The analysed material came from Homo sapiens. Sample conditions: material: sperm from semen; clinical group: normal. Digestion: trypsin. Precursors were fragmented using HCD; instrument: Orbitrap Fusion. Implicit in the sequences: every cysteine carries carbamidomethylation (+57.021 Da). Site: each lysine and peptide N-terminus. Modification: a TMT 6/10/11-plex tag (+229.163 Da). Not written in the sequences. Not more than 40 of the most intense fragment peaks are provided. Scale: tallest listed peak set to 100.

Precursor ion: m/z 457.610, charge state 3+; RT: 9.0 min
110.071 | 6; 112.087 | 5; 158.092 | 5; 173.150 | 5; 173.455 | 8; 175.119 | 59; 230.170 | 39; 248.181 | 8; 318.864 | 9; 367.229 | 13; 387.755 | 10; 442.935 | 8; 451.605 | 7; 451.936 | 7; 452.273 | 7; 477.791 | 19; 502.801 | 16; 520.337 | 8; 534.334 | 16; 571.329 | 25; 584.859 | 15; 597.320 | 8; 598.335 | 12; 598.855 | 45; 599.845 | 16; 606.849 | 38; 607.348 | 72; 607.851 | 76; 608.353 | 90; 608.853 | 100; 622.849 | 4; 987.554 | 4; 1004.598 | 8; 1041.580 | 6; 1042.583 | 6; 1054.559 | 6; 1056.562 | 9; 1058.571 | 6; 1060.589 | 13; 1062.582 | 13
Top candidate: HTEKLER
Est. probability: 99%
Mods: only the fixed ones; Formula: C54[13C]8H105N15[15N]2O17; Theoretical neutral mass: 1369.8083 Da; Intensity explained: 33%; Cleavages seen: 6 of 6; Observed mass: 1369.808 Da; Stretches of unproven order: none
Ion assignments: 110.071 = imm H, 112.087 = imm R-NH3, 158.092 = y1-NH3, 175.119 = y1, 230.170 = whole tag, 367.229 = b1, 387.755 = y4(2+), 451.605 = precursor-H2O(3+), 451.936 = precursor-NH3(3+), 452.273 = y5(2+), 477.791 = b4(2+), 502.801 = y6(2+), 534.334 = b5(2+), 597.320 = b3, 598.855 = b6(2+), 1004.598 = y6